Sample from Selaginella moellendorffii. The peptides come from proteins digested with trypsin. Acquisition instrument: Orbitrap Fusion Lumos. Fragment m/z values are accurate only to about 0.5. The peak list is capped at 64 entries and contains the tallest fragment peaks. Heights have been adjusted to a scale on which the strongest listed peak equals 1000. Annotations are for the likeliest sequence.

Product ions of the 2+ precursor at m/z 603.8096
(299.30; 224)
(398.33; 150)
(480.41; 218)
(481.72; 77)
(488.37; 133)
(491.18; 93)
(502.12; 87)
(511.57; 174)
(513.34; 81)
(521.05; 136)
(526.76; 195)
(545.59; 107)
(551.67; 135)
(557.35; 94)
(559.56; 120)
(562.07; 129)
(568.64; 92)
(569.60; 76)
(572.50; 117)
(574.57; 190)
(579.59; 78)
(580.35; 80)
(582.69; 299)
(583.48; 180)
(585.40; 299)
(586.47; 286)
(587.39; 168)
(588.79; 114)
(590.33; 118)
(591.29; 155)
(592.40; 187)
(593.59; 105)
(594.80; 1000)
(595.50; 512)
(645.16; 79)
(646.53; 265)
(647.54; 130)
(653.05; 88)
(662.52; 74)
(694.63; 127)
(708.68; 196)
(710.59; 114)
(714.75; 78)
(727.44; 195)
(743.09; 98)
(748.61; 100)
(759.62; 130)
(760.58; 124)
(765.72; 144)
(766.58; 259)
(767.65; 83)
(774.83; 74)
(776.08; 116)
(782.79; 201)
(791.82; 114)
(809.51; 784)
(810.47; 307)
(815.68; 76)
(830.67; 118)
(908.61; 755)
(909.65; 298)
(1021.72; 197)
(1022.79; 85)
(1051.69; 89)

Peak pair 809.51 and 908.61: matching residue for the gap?
Peak-to-peak difference 99.10; matches valine (V), residue mass 99.07.

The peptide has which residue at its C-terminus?
It is arginine (R).

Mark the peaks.
p-H2O++ 594.80, y7 809.51, y8 908.61, y7 isotope 810.47, y8 isotope 909.65, b8-H2O 766.58, b3 299.30, y4 480.41, y9 1021.72, b7 727.44, y9++ 511.57, b4 398.33, y10++ 568.64, y9 isotope 1022.79, b8-H2O isotope 767.65, b5 513.34, y5 579.59

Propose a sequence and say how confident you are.
#1 ANLVDDVGTFR [confident, 99%]

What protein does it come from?
C20G8.02-like WWE domain-containing protein (SELMODRAFT_448951, D8TBD3), residues 397 to 407 (other genes whose proteins hold it: 1).

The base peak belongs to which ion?
m/z 594.80 is p-H2O++: the whole peptide after loss of water.

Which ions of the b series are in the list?
b3, b4, b5 and b7.

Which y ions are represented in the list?
y4, y5, y7, y8, y9 and y10.